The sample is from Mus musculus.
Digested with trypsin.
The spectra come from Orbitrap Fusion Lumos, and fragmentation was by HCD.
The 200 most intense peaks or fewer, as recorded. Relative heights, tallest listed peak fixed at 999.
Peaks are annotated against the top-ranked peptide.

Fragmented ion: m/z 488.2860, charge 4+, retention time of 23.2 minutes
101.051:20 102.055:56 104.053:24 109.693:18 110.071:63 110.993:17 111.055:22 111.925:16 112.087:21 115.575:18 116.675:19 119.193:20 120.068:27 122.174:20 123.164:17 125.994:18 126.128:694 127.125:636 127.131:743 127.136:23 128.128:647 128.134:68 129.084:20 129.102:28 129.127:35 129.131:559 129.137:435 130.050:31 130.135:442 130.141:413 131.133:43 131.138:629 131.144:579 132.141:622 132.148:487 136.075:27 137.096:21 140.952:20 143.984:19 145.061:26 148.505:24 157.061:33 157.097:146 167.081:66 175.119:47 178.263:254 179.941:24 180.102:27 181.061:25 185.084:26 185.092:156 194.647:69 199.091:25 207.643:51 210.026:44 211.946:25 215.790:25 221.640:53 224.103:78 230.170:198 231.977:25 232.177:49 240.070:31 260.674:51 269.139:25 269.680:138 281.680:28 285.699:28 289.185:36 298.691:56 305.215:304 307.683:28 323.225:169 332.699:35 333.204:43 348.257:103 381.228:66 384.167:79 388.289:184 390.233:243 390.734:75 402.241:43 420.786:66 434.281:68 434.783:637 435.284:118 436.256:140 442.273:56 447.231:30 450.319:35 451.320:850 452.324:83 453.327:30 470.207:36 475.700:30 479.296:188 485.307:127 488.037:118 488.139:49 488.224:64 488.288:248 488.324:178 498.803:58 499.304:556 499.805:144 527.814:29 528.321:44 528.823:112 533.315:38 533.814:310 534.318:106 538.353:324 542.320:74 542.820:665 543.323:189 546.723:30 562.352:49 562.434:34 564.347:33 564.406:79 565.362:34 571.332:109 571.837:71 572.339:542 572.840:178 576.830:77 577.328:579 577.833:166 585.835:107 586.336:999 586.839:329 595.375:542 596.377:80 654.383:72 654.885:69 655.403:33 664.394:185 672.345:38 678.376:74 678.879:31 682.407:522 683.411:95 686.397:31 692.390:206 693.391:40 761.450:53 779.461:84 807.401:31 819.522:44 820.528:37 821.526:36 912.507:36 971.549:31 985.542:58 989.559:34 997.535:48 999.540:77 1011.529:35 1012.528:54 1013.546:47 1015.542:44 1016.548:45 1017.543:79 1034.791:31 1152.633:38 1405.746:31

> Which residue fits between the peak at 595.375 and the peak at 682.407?
The separation is 87.032, consistent with serine (S) at residue mass 87.032.

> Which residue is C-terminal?
Residue: lysine (K).

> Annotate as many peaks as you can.
y1 = 451.320 | y2 = 538.353 | y2 2+ = 269.680 | y3 = 595.375 | y4 = 682.407 | y5 = 779.461 | y5 2+ = 390.233 | b1 = 436.256 | b2 2+ = 434.783 | b3 2+ = 499.304 | b4 2+ = 542.820 | b5 2+ = 586.336 | b7 2+ = 678.376 | y2-H2O 2+ = 260.674 | y3-H2O 2+ = 289.185 | y4-H2O = 664.394 | y4-H2O 2+ = 332.699 | y5-H2O = 761.450 | y5-H2O 2+ = 381.228 | b4-H2O 2+ = 533.814 | b5-H2O 2+ = 577.328 | prec 4+ = 488.288 | internal-SG = 145.061 | internal-SP-CO = 157.097 | internal-SP-H2O = 167.081 | internal-SP = 185.092 | internal-K[TMTpro]E = 562.352 | imm E = 102.055 | imm M = 104.053 | intact tag = 305.215 | tag reporter = 126.128 | tag reporter = 127.125 | tag reporter = 127.131 | tag reporter = 127.136 | tag reporter = 128.128 | tag reporter = 128.134 | tag reporter = 129.127 | tag reporter = 129.131 | tag reporter = 129.137 | tag reporter = 130.135 | tag reporter = 130.141 | tag reporter = 131.133 | tag reporter = 131.138 | tag reporter = 131.144 | tag reporter = 132.141 | tag reporter = 132.148 | y5 2+ isotope = 390.734 | b2 2+ isotope = 435.284 | y1 isotope = 452.324 | y1 2nd isotope = 453.327 | b3 2+ isotope = 499.805 | b4-H2O 2+ isotope = 534.318 | b4 2+ isotope = 543.323 | b5-H2O 2+ isotope = 577.833 | b5 2+ isotope = 586.839 | y3 isotope = 596.377 | b7 2+ isotope = 678.879 | y4 isotope = 683.411

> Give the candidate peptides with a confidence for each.
[TMTpro]-MK[TMTpro]ESSPSGSK[TMTpro] (high)

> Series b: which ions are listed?
b1, b2, b3, b4, b5 and b7.

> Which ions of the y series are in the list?
y1, y2, y3, y4 and y5.